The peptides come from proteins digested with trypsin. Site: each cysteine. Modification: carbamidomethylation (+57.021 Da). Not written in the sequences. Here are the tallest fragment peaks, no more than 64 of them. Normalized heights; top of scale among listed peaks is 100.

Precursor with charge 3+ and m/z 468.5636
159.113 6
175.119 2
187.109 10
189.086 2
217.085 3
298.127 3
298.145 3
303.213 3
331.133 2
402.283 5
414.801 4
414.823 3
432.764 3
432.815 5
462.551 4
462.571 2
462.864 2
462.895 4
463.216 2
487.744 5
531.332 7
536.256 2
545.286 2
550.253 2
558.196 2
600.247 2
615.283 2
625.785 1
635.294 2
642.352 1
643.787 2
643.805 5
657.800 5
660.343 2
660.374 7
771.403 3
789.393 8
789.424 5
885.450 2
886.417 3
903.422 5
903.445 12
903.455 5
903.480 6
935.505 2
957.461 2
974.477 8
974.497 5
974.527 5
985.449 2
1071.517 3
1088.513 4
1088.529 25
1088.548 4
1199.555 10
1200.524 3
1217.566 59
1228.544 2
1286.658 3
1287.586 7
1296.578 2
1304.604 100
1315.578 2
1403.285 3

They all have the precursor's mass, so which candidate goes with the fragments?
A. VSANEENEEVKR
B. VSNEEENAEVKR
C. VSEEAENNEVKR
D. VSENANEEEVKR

D fits best. Count of matched b and y ions: 10 for A, 10 for B, 9 for C and 14 for D.

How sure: 99%
Peak assignments:
y1: 175.119
y2: 303.213
y3: 402.283
y4: 531.332
y5: 660.374
y6: 789.424
y7: 903.455
y8: 974.497
y8^2: 487.744
y9: 1088.529
y10: 1217.566
y11: 1304.604
b2: 187.109
b6: 615.283
y5-H2O: 642.352
y6-H2O: 771.403
y7-H2O: 885.450
y7-NH3: 886.417
y8-NH3: 957.461
y9-NH3: 1071.517
y9-NH3^2: 536.256
y10-H2O: 1199.555
y11-NH3: 1287.586
y11-H2O^2: 643.805
b3-H2O: 298.145
a2: 159.113
precursor-H2O^3: 462.551
precursor-NH3^3: 462.895